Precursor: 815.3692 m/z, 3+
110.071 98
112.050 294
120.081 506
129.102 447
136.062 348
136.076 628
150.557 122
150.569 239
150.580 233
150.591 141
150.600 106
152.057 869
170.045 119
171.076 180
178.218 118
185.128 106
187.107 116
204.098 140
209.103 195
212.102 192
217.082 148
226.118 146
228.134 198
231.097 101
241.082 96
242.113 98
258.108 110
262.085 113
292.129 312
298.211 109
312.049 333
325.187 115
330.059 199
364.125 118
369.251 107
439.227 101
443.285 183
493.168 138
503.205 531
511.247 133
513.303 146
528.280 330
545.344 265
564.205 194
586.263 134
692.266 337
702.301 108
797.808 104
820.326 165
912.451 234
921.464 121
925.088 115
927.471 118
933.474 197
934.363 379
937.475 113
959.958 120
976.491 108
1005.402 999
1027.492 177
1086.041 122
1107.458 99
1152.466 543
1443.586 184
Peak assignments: 204.098: y2 +NA, 528.280: y5 +PNL, 364.125: b3 +(-17.03)-QHD, 493.168: b4 +E, 564.205: b5 +A, 692.266: b6 +Q, 820.326: b7 +Q, 934.363: b8 +N, 1005.402: b9 +A, 503.205: b9^2, 1152.466: b10 +F, 1443.586: b12 +YQ, 511.247: y5-NH3, 325.187: int PNL, 439.227: int PNLN, 110.071: Imm-H, 120.081: Imm-F, 136.076: Imm-Y
Candidate peptides:
#1 (-17.03)-QHDEAQQNAFYQVLNM(+15.99)PNLNA, probability 0.99
Modifications: cyclisation to pyroglutamate on the N-terminus and oxidation on M16; Mass error: -0.2 ppm; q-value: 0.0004; Organism: Staphylococcus aureus; Precursor neutral mass: 2443.086 Da; Order not fixed by the main ion series: Q1-D3, Y11-Q12, V13-M16, P17-L19, N20-A21

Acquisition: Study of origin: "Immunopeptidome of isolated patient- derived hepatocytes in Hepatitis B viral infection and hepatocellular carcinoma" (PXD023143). Sample: Homo sapiens. Sample conditions: extract: HLA-I bound peptides (immunoprecipitation). Enzyme field: none; sample not digested. Instrument used: Orbitrap Fusion Lumos. Fragmentation used: HCD.